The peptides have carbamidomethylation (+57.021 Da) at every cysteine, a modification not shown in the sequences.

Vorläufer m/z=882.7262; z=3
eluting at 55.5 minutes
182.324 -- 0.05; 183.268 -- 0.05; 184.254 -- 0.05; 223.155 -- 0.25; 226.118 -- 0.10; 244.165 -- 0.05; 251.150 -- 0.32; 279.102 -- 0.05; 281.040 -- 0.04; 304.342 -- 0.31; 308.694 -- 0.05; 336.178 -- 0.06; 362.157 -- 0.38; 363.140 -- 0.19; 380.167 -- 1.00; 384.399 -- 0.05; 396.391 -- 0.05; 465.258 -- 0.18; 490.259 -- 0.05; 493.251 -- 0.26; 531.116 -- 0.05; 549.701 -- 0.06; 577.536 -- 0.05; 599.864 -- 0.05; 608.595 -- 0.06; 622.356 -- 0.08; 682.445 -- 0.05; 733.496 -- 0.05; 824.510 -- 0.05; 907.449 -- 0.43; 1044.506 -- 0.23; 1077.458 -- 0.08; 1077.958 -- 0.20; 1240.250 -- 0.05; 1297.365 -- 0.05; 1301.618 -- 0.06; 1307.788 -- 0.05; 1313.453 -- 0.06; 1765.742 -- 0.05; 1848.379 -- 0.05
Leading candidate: NQHIPQYCGSCWAHGTTSALSDR, probability 0.90
PTMs: only the fixed ones; Formula: C110H164N36O37S2; Calculated mass: 2645.1500 Da; Error: +2.6 ppm; Share of listed intensity explained: 67%; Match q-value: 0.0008; Order not shown by the fragments: N1-H3, P5-Y7, C8-C11, W12-A13, G15-A19, L20-R23
Marked peaks:
182.324 -- 0.05 = ?; 183.268 -- 0.05 = ?; 184.254 -- 0.05 = ?; 223.155 -- 0.25 = internal HI-CO; 226.118 -- 0.10 = internal PQ; 244.165 -- 0.05 = ?; 251.150 -- 0.32 = internal HI; 279.102 -- 0.05 = ?; 281.040 -- 0.04 = ?; 304.342 -- 0.31 = ?; 308.694 -- 0.05 = ?; 336.178 -- 0.06 = ?; 362.157 -- 0.38 = b3-H2O; 363.140 -- 0.19 = b3-NH3; 380.167 -- 1.00 = b3; 384.399 -- 0.05 = ?; 396.391 -- 0.05 = ?; 465.258 -- 0.18 = a4; 490.259 -- 0.05 = y4; 493.251 -- 0.26 = b4; 531.116 -- 0.05 = ?; 549.701 -- 0.06 = ?; 577.536 -- 0.05 = ?; 599.864 -- 0.05 = ?; 608.595 -- 0.06 = ?; 622.356 -- 0.08 = ?; 682.445 -- 0.05 = ?; 733.496 -- 0.05 = ?; 824.510 -- 0.05 = ?; 907.449 -- 0.43 = y9; 1044.506 -- 0.23 = y10; 1077.458 -- 0.08 = y19^2; 1077.958 -- 0.20 = ?; 1240.250 -- 0.05 = ?; 1297.365 -- 0.05 = ?; 1301.618 -- 0.06 = y12; 1307.788 -- 0.05 = ?; 1313.453 -- 0.06 = ?; 1765.742 -- 0.05 = y16; 1848.379 -- 0.05 = ?

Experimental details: Digestion enzyme: trypsin. Measurements were performed with Q Exactive as the instrument.